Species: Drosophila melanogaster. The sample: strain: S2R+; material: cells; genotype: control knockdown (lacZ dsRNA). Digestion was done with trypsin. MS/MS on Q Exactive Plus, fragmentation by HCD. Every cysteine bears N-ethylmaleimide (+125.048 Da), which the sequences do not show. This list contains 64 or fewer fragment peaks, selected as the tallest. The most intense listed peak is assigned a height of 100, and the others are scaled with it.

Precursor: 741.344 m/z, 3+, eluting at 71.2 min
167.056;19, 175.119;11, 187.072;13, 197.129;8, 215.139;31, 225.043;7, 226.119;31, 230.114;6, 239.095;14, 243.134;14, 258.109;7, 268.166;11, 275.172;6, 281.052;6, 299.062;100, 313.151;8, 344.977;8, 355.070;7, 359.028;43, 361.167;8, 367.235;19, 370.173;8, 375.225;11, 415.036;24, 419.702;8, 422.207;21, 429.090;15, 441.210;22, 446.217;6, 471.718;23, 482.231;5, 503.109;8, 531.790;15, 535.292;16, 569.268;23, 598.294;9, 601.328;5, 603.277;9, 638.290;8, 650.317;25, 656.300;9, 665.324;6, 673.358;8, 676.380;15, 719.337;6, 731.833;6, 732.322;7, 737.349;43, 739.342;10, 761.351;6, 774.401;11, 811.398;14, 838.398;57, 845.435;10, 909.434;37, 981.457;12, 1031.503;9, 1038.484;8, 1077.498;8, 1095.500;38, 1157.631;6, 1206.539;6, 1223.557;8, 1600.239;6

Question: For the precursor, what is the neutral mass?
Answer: Result 2221.010 Da; calc: (m/z − 1.00728) × 3.

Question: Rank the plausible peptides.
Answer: ELPQSQQSTQGEATSDIM[Oxidation]QK (99%)

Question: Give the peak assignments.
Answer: 215.14 -> a2; 243.13 -> b2; 258.11 -> int GEA; 275.17 -> y2; 313.15 -> int PQS; 419.70 -> y7++; 422.21 -> y3; 441.21 -> int PQSQ; 446.22 -> y8-H2O++; 535.29 -> y4; 569.27 -> int PQSQQ; 603.28 -> y11-H2O++; 650.32 -> y5; 656.30 -> int PQSQQS; 665.32 -> b6-H2O; 719.34 -> y6-H2O; 737.35 -> y6; 761.35 -> y14-H2O++; 774.40 -> y7-CH4SO; 811.40 -> b7; 838.40 -> y7; 845.44 -> y8-CH4SO; 909.43 -> y8; 981.46 -> b9-H2O; 1031.50 -> y10-CH4SO; 1038.48 -> y9; 1077.50 -> y10-H2O; 1095.50 -> y10; 1206.54 -> y11-NH3; 1223.56 -> y11

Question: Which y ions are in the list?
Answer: y2, y3, y4, y5, y6, y7, y8, y9, y10 and y11.